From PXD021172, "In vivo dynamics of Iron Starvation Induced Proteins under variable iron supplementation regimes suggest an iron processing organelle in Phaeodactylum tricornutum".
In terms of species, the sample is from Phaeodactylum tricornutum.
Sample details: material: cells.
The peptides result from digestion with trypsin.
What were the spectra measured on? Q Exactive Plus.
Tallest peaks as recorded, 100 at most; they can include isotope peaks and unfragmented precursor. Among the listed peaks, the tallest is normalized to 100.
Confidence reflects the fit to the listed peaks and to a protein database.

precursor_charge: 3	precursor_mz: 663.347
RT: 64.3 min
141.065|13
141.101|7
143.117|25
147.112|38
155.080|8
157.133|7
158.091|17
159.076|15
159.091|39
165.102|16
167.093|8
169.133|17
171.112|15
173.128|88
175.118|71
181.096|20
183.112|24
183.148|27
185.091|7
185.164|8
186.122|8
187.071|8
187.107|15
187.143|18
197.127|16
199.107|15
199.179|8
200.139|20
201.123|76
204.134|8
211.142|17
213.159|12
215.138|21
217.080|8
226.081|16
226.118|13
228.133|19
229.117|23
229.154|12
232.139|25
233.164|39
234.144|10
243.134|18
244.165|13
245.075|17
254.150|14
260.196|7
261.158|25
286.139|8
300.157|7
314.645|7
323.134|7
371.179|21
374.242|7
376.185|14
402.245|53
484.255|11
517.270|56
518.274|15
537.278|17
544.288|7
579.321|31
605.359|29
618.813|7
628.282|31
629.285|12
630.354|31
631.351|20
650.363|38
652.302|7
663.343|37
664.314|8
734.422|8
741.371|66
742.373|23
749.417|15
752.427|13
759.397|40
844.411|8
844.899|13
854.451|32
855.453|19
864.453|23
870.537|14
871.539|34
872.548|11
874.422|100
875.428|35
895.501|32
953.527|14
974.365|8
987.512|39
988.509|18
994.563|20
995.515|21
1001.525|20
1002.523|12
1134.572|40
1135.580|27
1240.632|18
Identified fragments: 175.12 (y1), 232.14 (y2), 402.25 (y4), 517.27 (y5), 630.35 (y6), 759.40 (y7), 874.42 (y8), 987.51 (y9), 1134.57 (y10), 186.12 (b1), 628.28 (b5), 314.65 (b5^2), 741.37 (b6), 854.45 (b7), 1001.53 (b8), 158.09 (y1-NH3), 226.12 (b4-NH3^2), 663.34 (precursor^3), 228.13 (int AVG), 286.14 (int DAV), 374.24 (int IIF), 376.19 (int FID), 484.26 (int PC[+57.0215]II), 518.27 (y5 M+1), 629.29 (b5 M+1), 631.35 (y6 M+1), 742.37 (b6 M+1), 855.45 (b7 M+1), 875.43 (y8 M+1), 988.51 (y9 M+1), 1002.52 (b8 M+1), 1135.58 (y10 M+1)
Candidate: [+57.0215]-KNAPC[+57.0215]IIFIDEIDAVGR, probability 0.75 or K[+57.0215]NAPC[+57.0215]IIFIDEIDAVGR, probability 0.10 or another sequence or form, probability 0.15
Source protein: AAA+ ATPase domain-containing protein (PHATRDRAFT_17504, B7FPI1) | Residues: 285-301 | Protein's organism: Phaeodactylum tricornutum